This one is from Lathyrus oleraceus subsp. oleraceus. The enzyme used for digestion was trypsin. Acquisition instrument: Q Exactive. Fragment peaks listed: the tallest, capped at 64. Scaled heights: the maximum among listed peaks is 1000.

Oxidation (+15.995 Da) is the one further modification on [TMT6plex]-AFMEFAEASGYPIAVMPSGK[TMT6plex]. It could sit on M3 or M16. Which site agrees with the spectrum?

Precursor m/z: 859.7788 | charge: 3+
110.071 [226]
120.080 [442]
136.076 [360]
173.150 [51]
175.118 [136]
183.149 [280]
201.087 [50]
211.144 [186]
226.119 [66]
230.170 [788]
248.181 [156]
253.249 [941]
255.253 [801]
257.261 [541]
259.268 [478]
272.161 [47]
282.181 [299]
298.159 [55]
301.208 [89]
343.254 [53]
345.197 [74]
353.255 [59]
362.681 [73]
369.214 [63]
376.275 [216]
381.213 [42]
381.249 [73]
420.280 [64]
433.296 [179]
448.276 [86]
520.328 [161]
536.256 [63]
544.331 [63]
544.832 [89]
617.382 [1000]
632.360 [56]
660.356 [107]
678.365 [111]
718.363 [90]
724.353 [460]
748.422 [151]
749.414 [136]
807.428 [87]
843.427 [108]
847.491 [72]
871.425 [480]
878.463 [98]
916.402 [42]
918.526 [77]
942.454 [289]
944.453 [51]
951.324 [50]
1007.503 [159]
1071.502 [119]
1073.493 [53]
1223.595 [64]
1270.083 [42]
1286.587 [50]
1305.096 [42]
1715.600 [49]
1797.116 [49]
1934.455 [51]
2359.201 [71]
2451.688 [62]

Modification at M3 explains b4 at 724.353, b5 at 871.425 and b6 at 942.454; modification at M16 does not. The modification sits at M3, so the peptide is [TMT6plex]-AFM[Oxidation]EFAEASGYPIAVMPSGK[TMT6plex].

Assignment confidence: 0.99
Assigned peaks: 120.080 = imm(F), 136.076 = imm(Y), 230.170 = cleaved tag, 282.181 = int(PIA), 301.208 = b1, 376.275 = y1, 381.249 = int(PIAV), 420.280 = a2, 433.296 = y2, 448.276 = b2, 520.328 = y3, 617.382 = y4, 660.356 = b4-CH4SO, 724.353 = b4, 748.422 = y5, 807.428 = b5-CH4SO, 843.427 = a5, 847.491 = y6, 871.425 = b5, 878.463 = b6-CH4SO, 918.526 = y7, 942.454 = b6, 1007.503 = b7-CH4SO, 1071.502 = b7, 1286.587 = b10